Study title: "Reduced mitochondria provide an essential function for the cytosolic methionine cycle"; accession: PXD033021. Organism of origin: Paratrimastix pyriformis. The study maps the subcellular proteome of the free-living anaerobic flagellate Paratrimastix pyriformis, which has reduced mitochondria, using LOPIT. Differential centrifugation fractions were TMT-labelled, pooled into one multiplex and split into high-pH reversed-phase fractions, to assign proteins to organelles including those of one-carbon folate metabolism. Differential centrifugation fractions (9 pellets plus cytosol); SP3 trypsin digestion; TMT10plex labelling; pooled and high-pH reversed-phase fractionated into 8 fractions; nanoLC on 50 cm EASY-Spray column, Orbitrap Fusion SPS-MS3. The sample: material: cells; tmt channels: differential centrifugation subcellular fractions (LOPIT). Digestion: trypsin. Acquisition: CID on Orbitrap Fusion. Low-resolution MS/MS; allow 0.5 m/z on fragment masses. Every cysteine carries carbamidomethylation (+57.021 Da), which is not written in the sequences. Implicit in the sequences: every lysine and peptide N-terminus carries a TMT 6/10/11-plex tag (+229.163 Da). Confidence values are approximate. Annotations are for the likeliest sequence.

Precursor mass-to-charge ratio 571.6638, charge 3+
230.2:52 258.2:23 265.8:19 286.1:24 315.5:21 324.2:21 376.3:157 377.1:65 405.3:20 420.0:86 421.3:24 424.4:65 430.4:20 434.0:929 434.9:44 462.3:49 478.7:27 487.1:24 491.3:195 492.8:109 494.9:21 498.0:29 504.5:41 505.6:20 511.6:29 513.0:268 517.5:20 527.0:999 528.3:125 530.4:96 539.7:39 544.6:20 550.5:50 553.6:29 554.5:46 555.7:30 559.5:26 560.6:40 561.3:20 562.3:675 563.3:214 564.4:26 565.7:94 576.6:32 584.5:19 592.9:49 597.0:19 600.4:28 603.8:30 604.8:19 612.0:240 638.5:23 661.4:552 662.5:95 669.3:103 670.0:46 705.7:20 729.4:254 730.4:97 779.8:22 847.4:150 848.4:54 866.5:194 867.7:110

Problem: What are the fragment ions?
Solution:
y_1 +K: 376.3
y_2 +D: 491.3
y_3 +A: 562.3
y_4 +V: 661.4
y_5 +W: 847.4
y_6++ +H: 492.8
b_4: 600.4
b_5 +E: 729.4
b_6 +H: 866.5
b_6++: 434.0
b_7++ +W: 527.0
b_9++ +VA: 612.0
b_10++ +D: 669.3
prec-H2O+++: 565.7
y_3 M+1: 563.3
y_4 M+1: 662.5
b_5 M+1: 730.4
b_6 M+1: 867.7

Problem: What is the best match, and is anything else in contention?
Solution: ISGLEHWVADK (99%)